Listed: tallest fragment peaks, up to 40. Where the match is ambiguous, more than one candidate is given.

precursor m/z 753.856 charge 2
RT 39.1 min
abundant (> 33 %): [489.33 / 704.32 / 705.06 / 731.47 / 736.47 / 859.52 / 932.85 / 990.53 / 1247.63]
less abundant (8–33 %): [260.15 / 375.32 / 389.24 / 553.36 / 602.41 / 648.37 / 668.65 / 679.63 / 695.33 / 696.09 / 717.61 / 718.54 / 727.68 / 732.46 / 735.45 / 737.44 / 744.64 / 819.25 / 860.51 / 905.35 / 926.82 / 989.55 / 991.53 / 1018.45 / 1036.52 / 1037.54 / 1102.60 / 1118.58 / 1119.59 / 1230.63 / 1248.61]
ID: MQEQMQELNSLR
Posterior probability: 99%
Modified residues: none; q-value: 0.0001; Protein: GRIP domain-containing protein (CHLRE_09g398808v5, A0A2K3DEU8); Position in protein: 149-160; Species: Chlamydomonas reinhardtii; Observed mass: 1505.697 Da; Stretches of unproven order: M1-Q2, S10-R12
Assignments: 1247.63 [y10+]; 859.52 [y7+]; 990.53 [y8+]; 731.47 [y6+]; 489.33 [y4+]; 1118.58 [y9+]; 1248.61 [y10+ 13C]; 602.41 [y5+]; 648.37 [b5+]; 1018.45 [b8+]; 375.32 [y3+]; 1119.59 [y9+ 13C]; 860.51 [y7+ 13C]; 991.53 [y8+ 13C]; 905.35 [b7+]; 732.46 [y6+ 13C]; 389.24 [b3+]; 1230.63 [y10-NH3+]; 260.15 [b2+]

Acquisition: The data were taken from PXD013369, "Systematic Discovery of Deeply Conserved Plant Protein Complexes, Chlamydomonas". The sample was obtained from Chlamydomonas reinhardtii. Proteins were proteolysed with trypsin. Dissociation method: CID. The fragment scans are low resolution (about ±0.5 m/z).